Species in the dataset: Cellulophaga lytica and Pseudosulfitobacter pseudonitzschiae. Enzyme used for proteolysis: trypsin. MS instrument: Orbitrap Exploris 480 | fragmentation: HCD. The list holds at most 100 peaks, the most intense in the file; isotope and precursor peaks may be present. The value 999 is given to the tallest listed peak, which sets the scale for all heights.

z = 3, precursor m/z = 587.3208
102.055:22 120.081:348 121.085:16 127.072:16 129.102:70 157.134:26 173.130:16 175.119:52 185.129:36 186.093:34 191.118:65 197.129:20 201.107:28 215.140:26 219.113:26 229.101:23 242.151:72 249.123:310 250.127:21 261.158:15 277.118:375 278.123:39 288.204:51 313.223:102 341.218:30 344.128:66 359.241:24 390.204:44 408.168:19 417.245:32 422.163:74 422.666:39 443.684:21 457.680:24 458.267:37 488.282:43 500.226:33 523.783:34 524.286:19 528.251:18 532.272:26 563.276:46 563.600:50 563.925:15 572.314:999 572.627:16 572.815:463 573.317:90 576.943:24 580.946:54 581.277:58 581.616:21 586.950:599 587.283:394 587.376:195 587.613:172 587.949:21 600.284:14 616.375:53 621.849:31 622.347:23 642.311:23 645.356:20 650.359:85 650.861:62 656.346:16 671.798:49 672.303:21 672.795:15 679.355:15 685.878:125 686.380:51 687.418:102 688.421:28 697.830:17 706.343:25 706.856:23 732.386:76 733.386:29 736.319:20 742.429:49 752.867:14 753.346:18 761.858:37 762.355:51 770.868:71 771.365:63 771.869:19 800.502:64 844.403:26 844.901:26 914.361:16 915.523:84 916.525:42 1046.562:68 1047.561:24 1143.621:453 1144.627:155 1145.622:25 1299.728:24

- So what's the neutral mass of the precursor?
  That works out to 1758.941 Da: (m/z − 1.00728) × 3.

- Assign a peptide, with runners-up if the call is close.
  FEIAGVPMDIAKEALR (prob. 99%)

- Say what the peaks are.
  102.055 (immonium E) | 120.081 (immonium F) | 121.085 (immonium F 13C) | 157.134 (IA-CO internal) | 175.119 (y1) | 185.129 (IA internal) | 197.129 (VP internal) | 201.107 (PM-CO internal) | 229.101 (PM internal) | 242.151 (IAG internal) | 249.123 (a2) | 250.127 (a2 13C) | 277.118 (b2) | 278.123 (b2 13C) | 288.204 (y2) | 313.223 (IAK internal) | 341.218 (IAGV internal) | 344.128 (PMD internal) | 359.241 (y3) | 390.204 (b3) | 458.267 (y8++) | 488.282 (y4) | 523.783 (y9++) | 524.286 (y9++ 13C) | 528.251 (PMDIA internal) | 572.314 (y10++) | 572.815 (y10++ 13C) | 573.317 (y10++ 13C2) | 616.375 (y5) | 621.849 (y11++) | 622.347 (y11++ 13C) | 650.359 (y12++) | 650.861 (y12++ 13C) | 656.346 (PMDIAK internal) | 685.878 (y13++) | 686.380 (y13++ 13C) | 687.418 (y6) | 688.421 (y6 13C) | 800.502 (y7) | 915.523 (y8) | 916.525 (y8 13C) | 1046.562 (y9) | 1047.561 (y9 13C) | 1143.621 (y10) | 1144.627 (y10 13C) | 1145.622 (y10 13C2)

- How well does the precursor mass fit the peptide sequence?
  Expected m/z 587.3186; deviation +3.8 ppm.

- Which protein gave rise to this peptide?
  Large ribosomal subunit protein uL16 (rplP, F0REZ9, Cellulophaga lytica), residues 104 to 119.

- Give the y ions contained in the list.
  y1, y2, y3, y4, y5, y6, y7, y8, y9, y10, y11, y12 and y13.